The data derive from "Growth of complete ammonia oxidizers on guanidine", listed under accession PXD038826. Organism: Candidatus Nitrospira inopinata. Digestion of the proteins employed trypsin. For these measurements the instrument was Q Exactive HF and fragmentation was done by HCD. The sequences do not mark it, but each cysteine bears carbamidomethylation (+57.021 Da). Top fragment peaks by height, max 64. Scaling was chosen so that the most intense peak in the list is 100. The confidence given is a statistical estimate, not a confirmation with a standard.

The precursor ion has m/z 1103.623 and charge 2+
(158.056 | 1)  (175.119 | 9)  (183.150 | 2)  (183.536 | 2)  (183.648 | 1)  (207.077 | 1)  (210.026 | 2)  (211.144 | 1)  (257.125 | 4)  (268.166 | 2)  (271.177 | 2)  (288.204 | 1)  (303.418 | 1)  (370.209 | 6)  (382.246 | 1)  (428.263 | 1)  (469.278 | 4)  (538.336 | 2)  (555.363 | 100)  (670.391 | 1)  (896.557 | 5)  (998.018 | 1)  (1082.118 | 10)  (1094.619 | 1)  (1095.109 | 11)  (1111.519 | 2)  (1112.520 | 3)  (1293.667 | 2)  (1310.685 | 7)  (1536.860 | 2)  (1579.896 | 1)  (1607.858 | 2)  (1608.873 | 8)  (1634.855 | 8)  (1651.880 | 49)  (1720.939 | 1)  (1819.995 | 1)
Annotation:
175.119: y1+ +R
288.204: y2+ +L
555.363: y5+ +PAV
670.391: y6+ +D
896.557: y8+ +LI
158.056: b1+ +[Carbamyl]-N
257.125: b2+ +V
370.209: b3+ +I
469.278: b4+ +V
1310.685: b12+
1536.860: b14+ +LI
1651.880: b15+ +D
271.177: y2-NH3+
538.336: y5-NH3+
1607.858: y15-NH3+
1720.939: y16-NH3+
1293.667: b12-NH3+
1634.855: b15-NH3+
1094.619: prec-H2O++
1095.109: prec-NH3++
268.166: int. PAV
Candidate: [Carbamyl]-NVIVIGASNRQDLIDPAVLR, 0.85
Chemical formula: C95H164N30O30
Monoisotopic mass: 2205.2230 Da
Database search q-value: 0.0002
Neutral mass: 2205.231 Da
Stretches of unproven order: I5-D12, P16-V18